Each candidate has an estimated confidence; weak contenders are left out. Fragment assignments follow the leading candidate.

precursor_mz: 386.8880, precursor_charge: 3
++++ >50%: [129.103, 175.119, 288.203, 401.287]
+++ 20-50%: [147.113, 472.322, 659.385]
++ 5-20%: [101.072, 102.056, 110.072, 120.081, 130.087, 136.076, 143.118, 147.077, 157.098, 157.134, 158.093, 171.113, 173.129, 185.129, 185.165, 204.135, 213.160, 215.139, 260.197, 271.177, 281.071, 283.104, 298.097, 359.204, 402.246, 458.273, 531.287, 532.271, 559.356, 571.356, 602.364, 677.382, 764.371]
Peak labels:
ion	m/z
y1 +R	175.119
y2 +L	288.203
y3 +L	401.287
y4 +A	472.322
y5 +S	559.356
y1-NH3	158.093
y2-NH3	271.177
int. AL-CO	157.134
int. AL	185.129
Imm-E	102.056
ID: LKDENSALLR - tentative; else GLGTDDKALIR - tentative

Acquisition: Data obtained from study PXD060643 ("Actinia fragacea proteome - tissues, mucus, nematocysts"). The sample was sourced from Actinia fragacea. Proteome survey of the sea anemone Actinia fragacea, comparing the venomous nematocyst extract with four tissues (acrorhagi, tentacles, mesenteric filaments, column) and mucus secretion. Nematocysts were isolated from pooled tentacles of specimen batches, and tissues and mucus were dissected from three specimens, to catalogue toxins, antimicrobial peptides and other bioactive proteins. Sample conditions: extract: SDT buffer protein extract, trypsin digest. The protease used was trypsin. Fragmentation by HCD; spectra measured on Q Exactive HF.